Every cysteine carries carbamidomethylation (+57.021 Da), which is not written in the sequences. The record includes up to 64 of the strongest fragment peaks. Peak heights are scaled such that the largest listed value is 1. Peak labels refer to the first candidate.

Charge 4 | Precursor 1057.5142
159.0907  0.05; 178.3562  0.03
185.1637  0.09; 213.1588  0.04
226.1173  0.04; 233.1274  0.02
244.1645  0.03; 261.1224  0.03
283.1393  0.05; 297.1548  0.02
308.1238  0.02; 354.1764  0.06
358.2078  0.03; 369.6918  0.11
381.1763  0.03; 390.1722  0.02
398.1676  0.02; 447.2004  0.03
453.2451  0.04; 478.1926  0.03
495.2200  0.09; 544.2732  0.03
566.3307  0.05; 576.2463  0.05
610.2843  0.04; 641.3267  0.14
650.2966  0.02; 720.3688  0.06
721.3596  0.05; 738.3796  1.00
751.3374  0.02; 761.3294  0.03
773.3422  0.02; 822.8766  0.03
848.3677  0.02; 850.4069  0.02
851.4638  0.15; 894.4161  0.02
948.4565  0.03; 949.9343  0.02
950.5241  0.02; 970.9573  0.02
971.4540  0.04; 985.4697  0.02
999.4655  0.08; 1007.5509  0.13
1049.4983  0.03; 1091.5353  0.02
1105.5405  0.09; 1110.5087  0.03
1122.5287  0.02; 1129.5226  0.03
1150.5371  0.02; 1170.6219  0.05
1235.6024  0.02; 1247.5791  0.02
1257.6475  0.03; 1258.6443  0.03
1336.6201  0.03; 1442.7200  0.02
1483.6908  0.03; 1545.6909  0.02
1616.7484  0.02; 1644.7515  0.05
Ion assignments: y2 +PK at 244.16; y3 +N at 358.21; y5 +GE at 544.27; y6 +P at 641.33; y7 +P at 738.38; y7++ at 369.69; y8 +I at 851.46; y9 +V at 950.52; y10 +G at 1007.55; y11 +Y at 1170.62; y12 +S at 1257.65; y14 +GQ at 1442.72; b2 +IV at 213.16; b6 at 566.33; b11 at 1110.51; b12 +H at 1247.58; b21++ at 1105.54; b23++ +PY at 1235.60; y7-H2O at 720.37; y7-NH3 at 721.36; a2 at 185.16; internal-PQ at 226.12; internal-PY-CO at 233.13; internal-PY at 261.12; internal-GPQ at 283.14; internal-PQA at 297.15; internal-SYG at 308.12; internal-GPQA at 354.18; internal-PPGE at 381.18; internal-PGEN at 398.17; internal-PYW at 447.20; internal-PPGEN at 495.22; internal-PYWE at 576.25; internal-PYWEGQ at 761.33; immonium W at 159.09; y12 isotope at 1258.64
Putative peptide: IVGPQAPGETCHIVIDHDGNVPYWEGQSYGVIPPGENPK [0.90]
PTMs: only the fixed ones
Formula: C189H280N50O59S
Mass error: +2.6 ppm
Explained intensity: 77%
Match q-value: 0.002
Residues whose order the peaks leave open: I1-V2, G3-A6, P7-C11, I13-V21, P22-Y23, W24-E25, G26-Q27, G35-E36, P38-K39

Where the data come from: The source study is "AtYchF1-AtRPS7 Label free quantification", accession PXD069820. Sample organism: Arabidopsis thaliana. Label-free proteomics of Arabidopsis seedlings overexpressing AtYchF1 or AtRPS7 in their respective knockdown mutant backgrounds. Lines expressing interaction-deficient mutant forms are included to assess the functional significance of the YchF1–RPS7 interaction, with Columbia wild type as a control. Sample details: material: whole seedlings; time: 11 days old. The digestion used trypsin. Spectra were recorded on Orbitrap Fusion Lumos using HCD fragmentation.